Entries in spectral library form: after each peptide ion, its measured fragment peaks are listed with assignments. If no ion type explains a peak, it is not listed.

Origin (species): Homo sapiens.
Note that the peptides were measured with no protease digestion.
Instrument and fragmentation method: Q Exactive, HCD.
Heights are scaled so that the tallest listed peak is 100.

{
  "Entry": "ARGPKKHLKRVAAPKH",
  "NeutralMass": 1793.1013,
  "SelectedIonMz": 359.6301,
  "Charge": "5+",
  "m_z": [156.078, 191.117, 211.121, 285.170, 340.556, 356.225, 356.426, 356.626, 379.235, 381.227, 388.240, 448.293, 453.789, 471.972, 504.322, 510.328, 638.414, 707.453],
  "I": [100.0, 5.2, 4.9, 6.4, 8.5, 21.8, 15.2, 9.8, 14.0, 6.9, 6.8, 14.0, 5.7, 68.8, 10.0, 14.3, 8.3, 6.7],
  "label": ["y1", "y3²⁺", "b2-NH3", "b3", "y9³⁺", "parent-NH3⁵⁺", "parent-NH3⁵⁺ iso1", "parent-NH3⁵⁺ iso2", "b7-H2O²⁺", "y3", "b7²⁺", "b12³⁺", "y8²⁺", "b13³⁺", "b14³⁺", "y9²⁺", "b6", "b13²⁺"]
}
Confidence: firm, 99%

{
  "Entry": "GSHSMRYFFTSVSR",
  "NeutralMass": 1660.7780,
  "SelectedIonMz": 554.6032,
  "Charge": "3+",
  "m_z": [158.094, 175.120, 225.100, 245.126, 262.151, 264.111, 282.122, 328.652, 361.222, 369.155, 410.185, 448.255, 483.719, 506.586, 535.596, 548.600, 549.306, 557.255, 581.808, 642.289, 647.329, 681.839, 690.845, 696.376, 750.866, 759.375, 819.361, 843.443, 966.432, 1006.507],
  "I": [3.0, 8.9, 7.1, 4.2, 3.2, 7.1, 8.1, 4.9, 4.9, 2.6, 5.7, 17.1, 6.5, 46.3, 6.1, 14.6, 26.4, 4.1, 3.5, 4.5, 19.6, 6.1, 100.0, 16.8, 3.1, 18.9, 2.9, 5.6, 5.7, 5.8],
  "label": ["y1-NH3", "y1", "internal SH", "y2-NH3", "y2", "b3-H2O", "b3", "b6²⁺", "y3", "b4", "b7²⁺", "y4", "b8²⁺", "y12³⁺", "y13³⁺", "parent-H2O³⁺", "y5", "b9²⁺", "y9²⁺", "b11-H2O²⁺", "y10²⁺", "y11-H2O²⁺", "y11²⁺", "y6", "y12-NH3²⁺", "y12²⁺", "b7", "y7", "b8", "y8"]
}
Confidence: firm, 99%

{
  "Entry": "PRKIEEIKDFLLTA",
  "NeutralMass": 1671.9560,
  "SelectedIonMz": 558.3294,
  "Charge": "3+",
  "m_z": [173.093, 191.104, 546.318, 552.327, 555.323, 628.858, 685.401, 741.943, 753.432, 866.516, 994.611, 1109.639],
  "I": [18.2, 100.0, 8.9, 19.0, 14.1, 24.3, 79.6, 43.5, 20.0, 26.1, 14.3, 9.0],
  "label": ["y2-H2O", "y2", "b9-H2O²⁺", "parent-H2O³⁺", "b9²⁺", "b10²⁺", "b11²⁺", "b12²⁺", "b6", "b7", "b8", "b9"]
}
Confidence: firm, 99%

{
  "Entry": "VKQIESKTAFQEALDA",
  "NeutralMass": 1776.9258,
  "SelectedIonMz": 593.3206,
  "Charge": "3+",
  "m_z": [187.073, 205.083, 228.172, 300.157, 356.232, 398.244, 469.316, 566.826, 598.359, 622.344, 630.856, 686.375, 686.867, 695.377, 721.891, 722.382, 730.896, 844.956, 985.579, 1132.647],
  "I": [31.3, 100.0, 27.3, 7.4, 15.4, 7.7, 9.9, 9.5, 14.7, 6.9, 20.2, 6.7, 8.3, 33.4, 8.5, 11.0, 35.4, 8.4, 6.6, 8.4],
  "label": ["y2-H2O", "y2", "b2", "y3-H2O", "b3", "b7-H2O²⁺", "b4", "b10²⁺", "b5", "b11-NH3²⁺", "b11²⁺", "b12-H2O²⁺", "b12-NH3²⁺", "b12²⁺", "b13-H2O²⁺", "b13-NH3²⁺", "b13²⁺", "b15²⁺", "b9", "b10"]
}
Confidence: firm, 99%

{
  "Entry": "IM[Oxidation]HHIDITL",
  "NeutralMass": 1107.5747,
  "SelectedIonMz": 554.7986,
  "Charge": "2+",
  "m_z": [132.103, 197.130, 201.125, 215.141, 229.120, 233.151, 251.152, 261.128, 275.127, 366.180, 382.184, 398.187, 438.727, 443.254, 471.248, 480.245, 489.251, 503.240, 507.253, 535.248, 648.334, 699.361, 763.362, 812.448, 876.447, 959.484, 977.496],
  "I": [40.0, 9.8, 12.7, 18.3, 23.0, 71.7, 5.6, 6.2, 6.9, 7.5, 100.0, 5.7, 28.7, 5.8, 5.6, 23.5, 17.8, 13.2, 8.7, 24.2, 18.0, 35.0, 79.1, 13.7, 37.2, 13.9, 7.1],
  "label": ["y1", "b2-CH4SO", "internal ID-CO", "y2-H2O", "internal ID", "y2", "internal HI", "b2", "internal HH", "internal HID", "b6²⁺", "b3", "b7²⁺", "y4-H2O", "b4-CH4SO", "b8-H2O²⁺", "b8²⁺", "internal HHID", "a4", "b4", "b5", "b6-CH4SO", "b6", "b7-CH4SO", "b7", "b8-H2O", "b8"]
}
Confidence: firm, 99%